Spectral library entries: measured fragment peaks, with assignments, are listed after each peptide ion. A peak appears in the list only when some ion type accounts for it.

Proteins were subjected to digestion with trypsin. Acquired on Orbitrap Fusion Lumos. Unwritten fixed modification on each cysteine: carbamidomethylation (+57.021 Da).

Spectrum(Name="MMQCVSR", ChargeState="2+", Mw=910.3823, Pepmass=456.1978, ions=[
    (101.071, 8, "imm. Q"),
    (104.053, 31, "imm. M"),
    (175.119, 19, "y1"),
    (235.093, 38, "a2"),
    (260.107, 6, "internal-MQ"),
    (262.151, 16, "y2"),
    (263.088, 9, "b2"),
    (316.152, 19, "y5-18^2"),
    (343.210, 6, "y3-18"),
    (361.220, 16, "y3"),
    (521.249, 54, "y4"),
    (631.298, 9, "y5-18"),
    (632.281, 24, "y5-17"),
    (649.308, 100, "y5"),
    (780.348, 60, "y6")
])
Est. probability: 0.99